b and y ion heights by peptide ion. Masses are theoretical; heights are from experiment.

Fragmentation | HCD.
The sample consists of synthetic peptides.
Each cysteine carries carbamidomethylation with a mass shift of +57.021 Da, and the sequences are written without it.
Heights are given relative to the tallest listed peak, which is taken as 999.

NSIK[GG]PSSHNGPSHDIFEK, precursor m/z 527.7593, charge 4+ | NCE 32
mz 147.113 abund 240 = y(1)
mz 202.082 abund 240 = b(2)
mz 276.155 abund 110 = y(2)
mz 315.166 abund 80 = b(3)
mz 394.701 abund 50 = y(6)^2
mz 423.224 abund 140 = y(3)
mz 427.539 abund 50 = y(11)^3
mz 483.244 abund 40 = b(8)^2
mz 486.743 abund 50 = y(8)^2
mz 515.254 abund 130 = y(9)^2
mz 517.911 abund 639 = y(14)^3
mz 536.308 abund 130 = y(4)
mz 572.275 abund 180 = y(10)^2
mz 598.624 abund 460 = y(15)^3
mz 636.318 abund 70 = y(16)^3
mz 640.805 abund 100 = y(11)^2
mz 651.335 abund 230 = y(5)
mz 665.329 abund 40 = y(17)^3
mz 684.321 abund 120 = y(12)^2
mz 727.837 abund 200 = y(13)^2
mz 776.363 abund 999 = y(14)^2
mz 897.432 abund 100 = y(15)^2
mz 972.479 abund 100 = y(8)
mz 1029.500 abund 140 = y(9)
mz 1143.543 abund 90 = y(10)

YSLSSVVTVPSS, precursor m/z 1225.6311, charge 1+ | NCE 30
mz 193.082 abund 30 = y(2)
mz 251.103 abund 212 = b(2)
mz 290.135 abund 999 = y(3)
mz 364.187 abund 242 = b(3)
mz 389.203 abund 166 = y(4)
mz 451.219 abund 605 = b(4)
mz 538.251 abund 197 = b(5)
mz 637.319 abund 590 = b(6)
mz 736.388 abund 272 = b(7)
mz 837.435 abund 212 = b(8)
mz 936.504 abund 91 = b(9)

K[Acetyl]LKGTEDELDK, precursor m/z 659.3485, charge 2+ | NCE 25
mz 147.113 abund 799 = y(1)
mz 262.140 abund 350 = y(2)
mz 284.197 abund 280 = b(2)
mz 504.266 abund 210 = y(4)
mz 517.754 abund 350 = y(9)^2
mz 814.430 abund 779 = b(7)
mz 906.405 abund 809 = y(8)
mz 943.473 abund 270 = b(8)
mz 1034.500 abund 999 = y(9)
mz 1056.557 abund 669 = b(9)
mz 1171.584 abund 719 = b(10)

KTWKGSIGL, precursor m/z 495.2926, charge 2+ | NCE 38
mz 132.102 abund 999 = y(1)
mz 189.123 abund 888 = y(2)
mz 230.150 abund 111 = b(2)
mz 302.207 abund 55 = y(3)
mz 416.229 abund 222 = b(3)
mz 544.324 abund 361 = b(4)
mz 574.356 abund 555 = y(6)
mz 601.346 abund 166 = b(5)
mz 688.378 abund 166 = b(6)
mz 760.435 abund 333 = y(7)
mz 801.462 abund 111 = b(7)
mz 858.483 abund 166 = b(8)
mz 861.483 abund 250 = y(8)

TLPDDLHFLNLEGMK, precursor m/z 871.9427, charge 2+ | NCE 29
mz 147.113 abund 40 = y(1)
mz 215.139 abund 50 = b(2)
mz 278.153 abund 20 = y(2)
mz 335.175 abund 70 = y(3)
mz 464.217 abund 30 = y(4)
mz 544.781 abund 40 = y(9)^2
mz 577.301 abund 20 = y(5)
mz 601.324 abund 20 = y(10)^2
mz 658.837 abund 50 = y(11)^2
mz 691.344 abund 50 = y(6)
mz 716.350 abund 30 = y(12)^2
mz 764.877 abund 999 = y(13)^2
mz 792.389 abund 20 = b(7)
mz 804.428 abund 80 = y(7)
mz 821.419 abund 40 = y(14)^2
mz 939.457 abund 20 = b(8)
mz 951.497 abund 140 = y(8)
mz 1088.556 abund 140 = y(9)
mz 1201.640 abund 30 = y(10)
mz 1316.667 abund 20 = y(11)
mz 1408.711 abund 10 = b(12)
mz 1431.694 abund 20 = y(12)
mz 1465.732 abund 10 = b(13)
mz 1528.746 abund 120 = y(13)

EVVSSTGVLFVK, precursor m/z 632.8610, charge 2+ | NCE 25
mz 147.113 abund 110 = y(1)
mz 229.118 abund 619 = b(2)
mz 246.181 abund 90 = y(2)
mz 328.187 abund 140 = b(3)
mz 382.239 abund 10 = y(7)^2
mz 393.250 abund 130 = y(3)
mz 415.219 abund 50 = b(4)
mz 469.271 abund 10 = y(9)^2
mz 506.334 abund 120 = y(4)
mz 518.805 abund 100 = y(10)^2
mz 605.402 abund 40 = y(5)
mz 662.424 abund 260 = y(6)
mz 759.388 abund 10 = b(8)
mz 763.471 abund 270 = y(7)
mz 850.503 abund 420 = y(8)
mz 937.535 abund 999 = y(9)
mz 1036.604 abund 639 = y(10)

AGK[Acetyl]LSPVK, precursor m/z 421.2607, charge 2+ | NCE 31
mz 129.066 abund 140 = b(2)
mz 147.113 abund 360 = y(1)
mz 246.181 abund 120 = y(2)
mz 299.171 abund 899 = b(3)
mz 343.234 abund 999 = y(3)
mz 357.231 abund 190 = y(6)^2
mz 385.742 abund 80 = y(7)^2
mz 412.255 abund 140 = b(4)
mz 430.266 abund 829 = y(4)
mz 499.287 abund 80 = b(5)
mz 543.350 abund 789 = y(5)
mz 596.340 abund 20 = b(6)
mz 713.456 abund 160 = y(6)
mz 770.477 abund 210 = y(7)

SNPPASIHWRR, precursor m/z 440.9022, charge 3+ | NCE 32
mz 175.119 abund 140 = y(1)
mz 202.082 abund 160 = b(2)
mz 427.741 abund 40 = y(6)^2
mz 463.259 abund 140 = y(7)^2
mz 511.786 abund 999 = y(8)^2
mz 560.312 abund 829 = y(9)^2
mz 617.334 abund 20 = y(10)^2
mz 654.358 abund 30 = y(4)
mz 1022.564 abund 10 = y(8)

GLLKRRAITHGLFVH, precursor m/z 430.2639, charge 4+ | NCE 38
mz 156.077 abund 999 = y(1)
mz 171.113 abund 54 = b(2)
mz 237.131 abund 32 = y(6)^3
mz 255.145 abund 140 = y(2)
mz 355.193 abund 21 = y(6)^2
mz 362.751 abund 32 = b(6)^2
mz 382.912 abund 64 = b(10)^3
mz 398.269 abund 43 = b(7)^2
mz 401.919 abund 64 = b(11)^3
mz 402.214 abund 97 = y(3)
mz 454.811 abund 32 = b(8)^2
mz 505.335 abund 107 = b(9)^2
mz 515.298 abund 21 = y(4)
mz 572.319 abund 32 = y(5)
mz 573.865 abund 21 = b(10)^2
mz 602.375 abund 215 = b(11)^2
mz 658.917 abund 64 = b(12)^2
mz 732.452 abund 11 = b(13)^2

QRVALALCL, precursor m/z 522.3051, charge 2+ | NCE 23
mz 132.102 abund 230 = y(1)
mz 285.167 abund 20 = b(2)
mz 292.133 abund 659 = y(2)
mz 320.200 abund 40 = b(6)^2
mz 376.742 abund 150 = b(7)^2
mz 405.217 abund 100 = y(3)
mz 455.272 abund 40 = b(4)
mz 456.758 abund 180 = b(8)^2
mz 476.254 abund 40 = y(4)
mz 568.357 abund 130 = b(5)
mz 589.338 abund 10 = y(5)
mz 639.394 abund 320 = b(6)
mz 752.478 abund 999 = b(7)
mz 912.508 abund 120 = b(8)

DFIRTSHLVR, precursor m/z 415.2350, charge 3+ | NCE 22
mz 175.119 abund 30 = y(1)
mz 262.669 abund 130 = y(4)^2
mz 263.103 abund 120 = b(2)
mz 266.648 abund 10 = b(4)^2
mz 274.187 abund 160 = y(2)
mz 306.185 abund 20 = y(5)^2
mz 317.171 abund 10 = b(5)^2
mz 356.709 abund 10 = y(6)^2
mz 360.687 abund 10 = b(6)^2
mz 387.271 abund 460 = y(3)
mz 429.217 abund 250 = b(7)^2
mz 434.759 abund 190 = y(7)^2
mz 485.759 abund 60 = b(8)^2
mz 491.301 abund 999 = y(8)^2
mz 524.330 abund 90 = y(4)
mz 532.288 abund 20 = b(4)
mz 535.293 abund 10 = b(9)^2
mz 564.835 abund 70 = y(9)^2
mz 611.362 abund 20 = y(5)
mz 633.336 abund 20 = b(5)
mz 712.410 abund 20 = y(6)
mz 720.367 abund 130 = b(6)
mz 857.426 abund 50 = b(7)